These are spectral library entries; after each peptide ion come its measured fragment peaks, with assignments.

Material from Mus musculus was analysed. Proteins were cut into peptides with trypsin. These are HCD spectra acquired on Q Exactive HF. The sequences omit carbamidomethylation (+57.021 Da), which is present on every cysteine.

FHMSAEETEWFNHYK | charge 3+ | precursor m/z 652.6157
120.081|319 "immonium F"
129.066|29
129.102|176 "y1-18"
130.065|27
130.086|117 "y1-17"
132.081|52
136.075|189 "immonium Y"
141.102|85
142.122|55
143.117|165
147.113|139 "y1"
159.091|199 "immonium W"
166.060|87
169.097|98
169.133|86
171.112|59
175.118|207
185.056|28
187.144|999
196.144|54
197.128|162
199.180|78
201.123|117
213.086|62
214.154|80
215.138|792
217.080|47
221.936|72
225.122|29
227.174|29
230.077|110
231.096|29
232.140|90
243.133|133
244.165|108
251.102|33
252.108|76 "b4(2+)"
257.137|29 "a2"
268.107|73
285.133|231 "b2"
310.174|56 "y2"
310.211|51
325.186|70
327.129|28
328.222|77
331.167|87
334.138|105
341.180|27
352.148|63 "b6(2+)"
358.207|28
371.188|40
399.191|62
402.211|28
416.173|74 "b3"
446.271|125
447.218|38
493.201|87
536.246|29
538.278|69
556.222|31
559.354|30
561.273|28 "y4"
564.273|58
568.343|104
574.241|27 "b5"
588.356|26
589.355|27
630.389|67
631.399|98
635.307|58
639.379|50
646.339|30
659.347|27
699.307|57
703.283|67 "b6"
708.340|79 "y5"
731.444|149
732.446|199
760.393|95
775.393|63
799.428|60
800.444|165
801.439|287
803.418|28
832.341|28
846.465|246
847.467|434
869.473|28
894.423|89 "y6"
895.405|27
907.462|137
958.496|67
975.511|137
976.512|384
978.500|108
1002.544|57
1062.454|76
1075.541|29
1088.594|133
1089.595|453
ID confidence: firm

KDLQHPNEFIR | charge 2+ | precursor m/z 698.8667
120.081|79 "immonium F"
129.102|505
130.085|81
136.076|98
147.112|253
167.055|115
175.119|360 "y1"
186.031|51
195.113|62
225.042|325
226.118|203 "b2-18"
239.095|398
244.128|75 "b2"
258.144|56
295.102|75
299.063|195
304.961|115
435.275|92 "y3"
468.247|70 "b4-17"
594.337|109 "a5"
622.327|237 "b5"
635.324|58
669.250|56
775.408|999 "y6"
833.388|62
912.467|497 "y7"
943.462|59
948.382|59
985.079|76
1023.498|74 "y8-17"
1040.529|128 "y8"
1041.519|82
1042.067|58
1268.622|99 "y10"
ID confidence: firm

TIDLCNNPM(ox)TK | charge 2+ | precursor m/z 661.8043
120.080|25
128.582|17
129.102|254 "y1-18"
130.065|31
130.086|76 "y1-17"
136.075|83
141.102|85
142.123|28
143.117|28
147.112|142 "y1"
158.092|35
159.091|89
165.325|28
165.338|18
169.096|99
173.092|21
175.119|188
187.143|999 "a2"
187.163|29
195.075|30
197.127|19 "b2-18"
201.122|116
212.102|149
214.098|54
215.138|124 "b2"
222.678|49
226.117|21
229.116|25
245.095|37
255.108|22
266.148|46
275.124|22
275.207|26
304.977|38
307.174|40
308.160|139
325.186|128
326.184|25
327.186|30
330.165|213 "b3"
369.187|138
370.191|291
386.212|75
387.216|81
428.249|154 "y4-64"
474.229|22 "y4-18"
492.246|233 "y4"
499.286|35
540.286|22
574.826|19
606.280|21 "y5"
609.832|34
612.846|21
617.347|30
631.332|96
643.322|28
652.338|28
652.832|35
656.326|27
720.337|34 "y6"
723.360|77
786.366|28
816.368|84 "y7-64"
880.357|111 "y7"
900.502|86
929.434|30
993.435|39 "y8"
997.564|292
1027.462|22
1044.474|176 "y9-64"
1080.522|33
1081.512|21
1108.475|108 "y9"
ID confidence: firm

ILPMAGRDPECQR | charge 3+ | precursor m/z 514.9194
120.081|258
129.065|49 "int AG"
129.092|38
129.102|866
130.049|28
130.086|258
136.076|304
143.117|34
147.112|387
153.102|682
155.080|69
155.118|110
156.077|121
157.095|32
157.108|47 "y1-18"
157.133|29
158.091|65 "y1-17"
167.081|42
169.134|46
173.091|51
173.128|32
175.118|714 "y1"
180.101|50
183.112|60
183.149|52
185.091|56
185.127|38
185.164|61
187.144|31
197.126|38
198.087|52
199.180|742 "a2"
201.105|540 "int PM-28"
213.159|30
215.138|117
217.133|32
223.155|33
223.624|70
226.117|46
226.154|49
227.174|245 "b2"
229.100|201 "int PM"
230.112|42
234.143|47
244.127|37
244.164|128
246.125|49
251.151|36
255.170|38
258.144|34
261.154|37
269.123|52
276.155|26
284.169|50
301.147|52
303.175|50 "y2"
304.976|42
312.177|45
314.647|35
329.191|42
400.192|131 "int AGRD"
402.234|29
439.529|138 "y11(3+)"
463.204|170 "y3"
474.237|35
482.303|30
497.311|38
506.263|34
506.737|113
509.229|120 "y8(2+)"
531.235|222
536.228|48 "y9-17(2+)"
544.747|817 "y9(2+)"
556.299|43
601.756|39 "y10-17(2+)"
610.267|999 "y10(2+)"
616.342|167
628.283|333 "int PMAGRD"
631.785|33
650.280|66 "y11-17(2+)"
658.792|926 "y11(2+)"
672.291|46
682.298|37
689.302|988 "y5"
712.319|40
800.467|52
804.321|67 "y6"
875.388|46
1071.451|50 "y9-17"
1080.037|32
ID confidence: firm

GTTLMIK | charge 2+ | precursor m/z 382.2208
120.081|357
128.107|52
129.102|999 "y1-18"
130.066|101
130.086|723 "y1-17"
131.081|316 "a2"
132.080|28
136.075|195
141.065|144 "b2-18"
141.102|53
143.117|191
147.112|921 "y1"
152.070|28
155.118|28
157.097|58
158.092|94
159.076|185 "b2"
159.092|213
166.061|97
169.133|164
170.059|58
171.112|28
173.128|898
175.119|275
183.113|48
183.149|47
187.143|435
195.112|66
196.108|56
197.128|143
200.140|47
201.123|67
202.082|29
212.103|29
212.139|44
213.086|27
215.139|567
217.136|337
223.155|61
224.102|97
226.118|47
226.154|123
230.113|53
234.123|29
240.134|63
242.112|91 "b3-18"
242.186|64 "y2-18"
244.133|42
244.165|572
245.130|215
251.149|165
252.170|52
257.159|112
258.144|174
260.196|427 "y2"
261.155|58
269.128|29
269.160|147
272.134|45
272.170|27
273.136|79
275.171|64
280.165|120
294.180|54 "y5-18(2+)"
301.126|56
301.157|74
309.191|105
311.130|30
321.156|83
322.693|28
328.163|39
329.193|58
335.700|303
337.187|71
341.217|115
346.179|273 "int TLM"
348.172|41
355.198|47 "b4-18"
358.209|72
372.166|57
376.218|154
390.170|77
391.237|391 "y3"
392.235|68
402.176|66
410.239|54
411.200|92
438.270|159
462.265|87
468.226|62
470.237|54
504.321|239 "y4"
505.266|97
544.290|48
562.298|143
585.360|44
593.336|29
605.366|295 "y5"
650.346|50
770.462|46
ID confidence: good